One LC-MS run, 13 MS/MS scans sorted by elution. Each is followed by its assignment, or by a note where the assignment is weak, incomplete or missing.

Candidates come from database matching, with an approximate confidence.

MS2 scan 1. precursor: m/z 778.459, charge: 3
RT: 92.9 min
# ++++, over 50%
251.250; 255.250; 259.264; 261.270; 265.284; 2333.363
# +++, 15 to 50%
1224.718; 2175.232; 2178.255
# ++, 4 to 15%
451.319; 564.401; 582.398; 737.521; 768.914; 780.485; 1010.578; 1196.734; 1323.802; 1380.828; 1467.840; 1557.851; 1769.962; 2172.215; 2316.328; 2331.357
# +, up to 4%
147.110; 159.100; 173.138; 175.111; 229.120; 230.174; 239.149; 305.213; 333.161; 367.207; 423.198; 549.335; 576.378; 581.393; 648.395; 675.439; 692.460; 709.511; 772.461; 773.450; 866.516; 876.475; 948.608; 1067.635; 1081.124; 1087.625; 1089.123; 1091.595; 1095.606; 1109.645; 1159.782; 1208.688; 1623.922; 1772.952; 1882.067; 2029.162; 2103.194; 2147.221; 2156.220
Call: (+304.21)-K(+304.21)PNFEVGSSSQLK(+304.21) (confidence 90%)
Modifications: a TMTpro tag on the N-terminus, a TMTpro tag on K1 and a TMTpro tag on K13; Matched intensity: 21%; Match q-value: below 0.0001
Assignments: 305.213 [tag ion], 451.319 [y(1)], 564.401 [y(2)], 675.439 [y(3)-NH3], 692.460 [y(3)], 737.521 [b(1)], 772.461 [prec-H2O+++], 866.516 [y(5)], 876.475 [b(11)-H2O++], 948.608 [b(3)], 1010.578 [y(7)], 1109.645 [y(8)], 1224.718 [b(5)], 1467.840 [b(8)], 1769.962 [b(11)], 2333.363 [prec]

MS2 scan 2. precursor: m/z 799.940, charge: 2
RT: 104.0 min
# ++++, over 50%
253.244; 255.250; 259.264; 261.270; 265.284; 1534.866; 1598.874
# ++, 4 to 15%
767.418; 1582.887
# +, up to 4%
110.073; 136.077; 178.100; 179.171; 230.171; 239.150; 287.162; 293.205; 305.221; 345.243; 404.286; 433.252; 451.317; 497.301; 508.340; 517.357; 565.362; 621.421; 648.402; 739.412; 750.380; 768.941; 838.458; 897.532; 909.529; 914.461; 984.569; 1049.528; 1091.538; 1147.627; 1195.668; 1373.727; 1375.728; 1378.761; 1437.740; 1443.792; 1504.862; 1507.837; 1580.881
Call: (+304.21)-M(+15.99)YSEFLGK(+304.21) (confidence 90%)
Modifications: a TMTpro tag on the N-terminus, oxidation on M1 and a TMTpro tag on K8; Matched intensity: 20%; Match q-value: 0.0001
Assignments: 136.077 [immonium Y], 451.317 [y(1)], 508.340 [y(2)], 621.421 [y(3)], 897.532 [y(5)], 984.569 [y(6)], 1091.538 [b(6)], 1147.627 [y(7)], 1598.874 [prec]

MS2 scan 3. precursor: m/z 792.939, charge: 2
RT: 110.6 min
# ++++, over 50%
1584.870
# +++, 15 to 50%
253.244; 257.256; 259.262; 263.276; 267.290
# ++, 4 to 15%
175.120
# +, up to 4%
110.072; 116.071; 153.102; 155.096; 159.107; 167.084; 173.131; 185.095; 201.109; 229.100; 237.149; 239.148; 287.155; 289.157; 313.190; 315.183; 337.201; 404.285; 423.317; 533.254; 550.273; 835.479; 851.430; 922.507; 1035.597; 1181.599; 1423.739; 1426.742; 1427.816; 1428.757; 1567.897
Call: (+304.21)-VTTQTSLPMFR (confidence 90%)
Modifications: a TMTpro tag on the N-terminus; Matched intensity: 40%; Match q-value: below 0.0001
Assignments: 175.120 [y(1)], 404.285 [b(1)], 533.254 [y(4)-NH3], 550.273 [y(4)], 835.479 [b(5)], 851.430 [y(7)], 922.507 [b(6)], 1035.597 [b(7)], 1181.599 [y(10)], 1584.870 [prec]

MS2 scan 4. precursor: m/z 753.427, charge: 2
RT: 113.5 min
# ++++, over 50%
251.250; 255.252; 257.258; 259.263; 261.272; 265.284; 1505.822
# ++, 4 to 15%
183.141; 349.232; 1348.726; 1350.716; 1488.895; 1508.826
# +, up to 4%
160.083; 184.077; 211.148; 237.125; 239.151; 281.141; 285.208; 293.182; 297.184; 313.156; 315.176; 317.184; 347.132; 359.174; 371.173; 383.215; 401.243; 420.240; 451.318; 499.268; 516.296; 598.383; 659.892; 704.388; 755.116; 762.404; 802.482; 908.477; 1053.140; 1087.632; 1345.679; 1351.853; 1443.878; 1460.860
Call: (+304.21)-DLGNGFFK(+304.21) (confidence 90%)
Modifications: a TMTpro tag on the N-terminus and a TMTpro tag on K8; Matched intensity: 2%; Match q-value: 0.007
Assignments: 420.240 [b(1)], 451.318 [y(1)], 598.383 [y(2)], 704.388 [b(4)], 802.482 [y(4)], 908.477 [b(6)]

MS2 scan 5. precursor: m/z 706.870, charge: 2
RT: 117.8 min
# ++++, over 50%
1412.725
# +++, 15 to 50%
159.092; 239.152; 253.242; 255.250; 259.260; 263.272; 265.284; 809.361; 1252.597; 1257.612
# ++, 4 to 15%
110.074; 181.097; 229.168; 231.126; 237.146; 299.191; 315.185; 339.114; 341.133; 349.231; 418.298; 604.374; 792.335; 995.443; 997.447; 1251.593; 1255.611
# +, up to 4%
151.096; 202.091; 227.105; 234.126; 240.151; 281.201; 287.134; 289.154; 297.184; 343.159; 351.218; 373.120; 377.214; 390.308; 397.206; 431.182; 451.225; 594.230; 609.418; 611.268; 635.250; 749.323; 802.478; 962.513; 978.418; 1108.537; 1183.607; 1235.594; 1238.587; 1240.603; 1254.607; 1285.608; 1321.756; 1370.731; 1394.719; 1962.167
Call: (+304.21)-LWPTC(+57.02)FER (confidence 95%)
Modifications: a TMTpro tag on the N-terminus and carbamidomethylation on C5; Matched intensity: 33%; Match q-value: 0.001
Assignments: 159.092 [immonium W], 287.134 [y(2)-NH3], 390.308 [a(1)], 418.298 [b(1)], 451.225 [y(3)], 594.230 [y(4)-NH3], 604.374 [b(2)], 611.268 [y(4)], 792.335 [y(6)-NH3], 802.478 [b(4)], 809.361 [y(6)], 962.513 [b(5)], 978.418 [y(7)-NH3], 995.443 [y(7)], 1412.725 [prec]

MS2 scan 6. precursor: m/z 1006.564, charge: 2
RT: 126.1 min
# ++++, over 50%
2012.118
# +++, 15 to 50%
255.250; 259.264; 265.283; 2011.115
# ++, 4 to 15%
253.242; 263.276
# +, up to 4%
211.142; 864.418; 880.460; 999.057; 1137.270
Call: (+304.21)-MQDNAPLMTALAK(+304.21) (confidence 60%)
Assignments: 864.418 [b(5)], 2012.118 [prec]

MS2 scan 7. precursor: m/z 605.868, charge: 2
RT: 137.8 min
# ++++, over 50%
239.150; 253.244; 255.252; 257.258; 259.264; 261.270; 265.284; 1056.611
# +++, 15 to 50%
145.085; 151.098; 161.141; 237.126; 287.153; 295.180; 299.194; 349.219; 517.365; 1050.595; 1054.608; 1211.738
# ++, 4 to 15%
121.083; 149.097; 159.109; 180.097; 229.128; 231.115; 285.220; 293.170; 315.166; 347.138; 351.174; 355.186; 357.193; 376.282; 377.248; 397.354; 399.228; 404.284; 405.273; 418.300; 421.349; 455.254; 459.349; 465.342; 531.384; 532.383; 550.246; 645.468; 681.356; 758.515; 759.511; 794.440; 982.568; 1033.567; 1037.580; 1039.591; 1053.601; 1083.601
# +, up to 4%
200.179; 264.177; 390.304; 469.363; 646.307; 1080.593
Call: (+304.21)-IILNFMR (confidence 75%)
Assignments: 390.304 [a(1)], 418.300 [b(1)], 531.384 [b(2)], 550.246 [y(4)-NH3], 758.515 [b(4)]

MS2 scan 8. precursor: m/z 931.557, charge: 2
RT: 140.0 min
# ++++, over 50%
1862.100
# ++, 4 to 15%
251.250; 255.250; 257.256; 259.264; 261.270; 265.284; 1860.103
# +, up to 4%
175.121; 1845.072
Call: (+304.21)-ATLITITNNIGSIAR (confidence 60%)
Assignments: 175.121 [y(1)], 1862.100 [prec]

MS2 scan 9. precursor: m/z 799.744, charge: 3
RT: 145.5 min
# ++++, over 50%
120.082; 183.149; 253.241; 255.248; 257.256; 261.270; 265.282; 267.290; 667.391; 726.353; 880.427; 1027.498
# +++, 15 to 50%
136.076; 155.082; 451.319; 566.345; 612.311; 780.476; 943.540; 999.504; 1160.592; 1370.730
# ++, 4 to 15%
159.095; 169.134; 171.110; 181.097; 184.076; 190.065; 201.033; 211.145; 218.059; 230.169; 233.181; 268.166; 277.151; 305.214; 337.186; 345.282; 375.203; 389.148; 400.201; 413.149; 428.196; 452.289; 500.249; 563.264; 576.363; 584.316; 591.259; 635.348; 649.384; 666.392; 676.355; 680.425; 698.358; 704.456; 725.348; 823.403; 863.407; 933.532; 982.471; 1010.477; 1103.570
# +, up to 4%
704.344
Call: (+304.21)-FC(+57.02)NPGFPIGC(+57.02)YITDK(+304.21) (confidence 99%)
Modifications: a TMTpro tag on the N-terminus, carbamidomethylation on C2, carbamidomethylation on C10 and a TMTpro tag on K15; Matched intensity: 56%; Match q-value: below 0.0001
Assignments: 120.082 [immonium F], 136.076 [immonium Y], 155.082 [internal-PG], 183.149 [internal-PI-CO], 190.065 [internal-GC(+57.02)-CO], 211.145 [internal-PI], 218.059 [internal-GC(+57.02)], 268.166 [internal-PIG], 305.214 [tag ion], 428.196 [internal-PIGC(+57.02)], 451.319 [y(1)], 566.345 [y(2)], 584.316 [a(2)], 591.259 [internal-PIGC(+57.02)Y], 612.311 [b(2)], 649.384 [y(3)-H2O], 667.391 [y(3)], 698.358 [a(3)], 704.344 [internal-PIGC(+57.02)YI], 726.353 [b(3)], 780.476 [y(4)], 823.403 [b(4)], 863.407 [b(5)-NH3], 880.427 [b(5)], 943.540 [y(5)], 999.504 [a(6)], 1010.477 [b(6)-NH3], 1027.498 [b(6)], 1103.570 [y(6)], 1160.592 [y(7)], 1370.730 [y(9)]

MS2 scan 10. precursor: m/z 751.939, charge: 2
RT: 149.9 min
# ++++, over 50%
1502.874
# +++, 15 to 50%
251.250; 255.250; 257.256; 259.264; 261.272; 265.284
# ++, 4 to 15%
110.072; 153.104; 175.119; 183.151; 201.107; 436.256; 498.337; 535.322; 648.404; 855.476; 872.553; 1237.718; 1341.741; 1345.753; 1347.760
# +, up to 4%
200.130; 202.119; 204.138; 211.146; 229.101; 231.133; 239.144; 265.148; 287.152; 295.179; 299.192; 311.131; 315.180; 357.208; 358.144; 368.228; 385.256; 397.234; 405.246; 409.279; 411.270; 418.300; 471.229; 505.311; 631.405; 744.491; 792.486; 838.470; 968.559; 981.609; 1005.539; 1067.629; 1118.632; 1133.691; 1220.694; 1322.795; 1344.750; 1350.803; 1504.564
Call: (+304.21)-MVLPMELPIR (confidence 90%)
Modifications: a TMTpro tag on the N-terminus; Matched intensity: 33%; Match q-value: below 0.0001
Assignments: 175.119 [y(1)], 368.228 [y(3)-NH3], 385.256 [y(3)], 436.256 [b(1)], 498.337 [y(4)], 535.322 [b(2)], 648.404 [b(3)], 855.476 [y(7)], 968.559 [y(8)], 1005.539 [b(6)], 1067.629 [y(9)], 1118.632 [b(7)], 1502.874 [prec]

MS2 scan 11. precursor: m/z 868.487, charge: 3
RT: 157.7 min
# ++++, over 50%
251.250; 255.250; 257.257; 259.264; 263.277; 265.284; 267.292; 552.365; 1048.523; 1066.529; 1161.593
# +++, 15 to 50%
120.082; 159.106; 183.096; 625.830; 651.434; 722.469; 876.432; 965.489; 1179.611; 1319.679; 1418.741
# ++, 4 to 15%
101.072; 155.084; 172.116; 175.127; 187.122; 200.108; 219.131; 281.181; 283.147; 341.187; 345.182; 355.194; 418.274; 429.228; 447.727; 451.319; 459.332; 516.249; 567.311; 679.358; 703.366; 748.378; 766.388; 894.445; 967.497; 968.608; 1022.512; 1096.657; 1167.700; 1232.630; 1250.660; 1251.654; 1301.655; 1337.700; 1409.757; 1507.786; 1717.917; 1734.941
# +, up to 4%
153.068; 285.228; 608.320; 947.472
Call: (+304.21)-TSDASQATLASVAQVFAVTK(+304.21) (confidence 99%)
Modifications: a TMTpro tag on the N-terminus and a TMTpro tag on K20; Matched intensity: 43%; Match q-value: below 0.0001
Assignments: 101.072 [immonium Q], 120.082 [immonium F], 451.319 [y(1)], 552.365 [y(2)], 608.320 [b(3)], 651.434 [y(3)], 679.358 [b(4)], 722.469 [y(4)], 748.378 [b(5)-H2O], 766.388 [b(5)], 876.432 [b(6)-H2O], 894.445 [b(6)], 947.472 [b(7)-H2O], 965.489 [b(7)], 968.608 [y(6)], 1048.523 [b(8)-H2O], 1066.529 [b(8)], 1096.657 [y(7)], 1161.593 [b(9)-H2O], 1167.700 [y(8)], 1179.611 [b(9)], 1232.630 [b(10)-H2O], 1250.660 [b(10)], 1319.679 [b(11)-H2O], 1418.741 [b(12)-H2O], 1507.786 [b(13)]

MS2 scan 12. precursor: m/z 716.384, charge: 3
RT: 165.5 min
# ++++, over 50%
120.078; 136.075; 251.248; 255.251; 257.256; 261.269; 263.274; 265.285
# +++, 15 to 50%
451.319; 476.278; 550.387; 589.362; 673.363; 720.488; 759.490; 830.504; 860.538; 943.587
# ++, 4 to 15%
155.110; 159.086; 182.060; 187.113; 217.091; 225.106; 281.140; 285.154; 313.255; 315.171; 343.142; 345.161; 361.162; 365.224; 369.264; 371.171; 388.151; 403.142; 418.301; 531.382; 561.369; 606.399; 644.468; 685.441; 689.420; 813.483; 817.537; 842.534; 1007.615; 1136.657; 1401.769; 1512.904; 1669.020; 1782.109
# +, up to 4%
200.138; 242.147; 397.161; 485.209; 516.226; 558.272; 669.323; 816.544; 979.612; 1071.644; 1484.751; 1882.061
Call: (+304.21)-GNLQLLQNC(+57.02)LAVLNGDT (confidence 90%)
Modifications: a TMTpro tag on the N-terminus and carbamidomethylation on C9; Matched intensity: 11%; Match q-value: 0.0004
Assignments: 476.278 [b(2)], 561.369 [a(3)], 589.362 [b(3)], 813.483 [b(5)-NH3], 830.504 [b(5)], 943.587 [b(6)], 1071.644 [b(7)]

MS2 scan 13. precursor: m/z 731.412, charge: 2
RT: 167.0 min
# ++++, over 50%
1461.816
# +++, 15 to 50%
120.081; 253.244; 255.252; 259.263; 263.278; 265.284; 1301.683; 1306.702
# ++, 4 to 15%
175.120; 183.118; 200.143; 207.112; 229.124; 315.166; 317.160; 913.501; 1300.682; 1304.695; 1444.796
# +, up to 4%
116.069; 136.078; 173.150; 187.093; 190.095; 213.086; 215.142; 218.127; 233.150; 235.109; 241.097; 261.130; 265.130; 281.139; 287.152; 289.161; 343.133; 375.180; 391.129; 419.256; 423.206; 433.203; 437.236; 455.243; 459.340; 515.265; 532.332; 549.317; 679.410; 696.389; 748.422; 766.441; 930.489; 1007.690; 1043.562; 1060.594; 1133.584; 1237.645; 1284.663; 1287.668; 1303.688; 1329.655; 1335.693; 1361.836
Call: (+304.21)-NIFSFFLNR (confidence 99%)
Modifications: a TMTpro tag on the N-terminus; Matched intensity: 33%; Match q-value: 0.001
Assignments: 120.081 [immonium F], 175.120 [y(1)], 289.161 [y(2)], 419.256 [b(1)], 532.332 [b(2)], 549.317 [y(4)], 679.410 [b(3)], 696.389 [y(5)], 748.422 [b(4)-H2O], 766.441 [b(4)], 913.501 [b(5)], 930.489 [y(7)], 1043.562 [y(8)], 1060.594 [b(6)], 1461.816 [prec]

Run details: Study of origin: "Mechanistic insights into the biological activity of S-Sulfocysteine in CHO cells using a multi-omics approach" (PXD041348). Species: Cricetulus griseus. Recorded for this sample: run type: fraction series; strain: CHO-K1 GS; material: cells; extract: tryptic peptides, high pH reversed-phase fraction; fraction: fraction 4. Digested with trypsin. Data were collected on timsTOF Pro.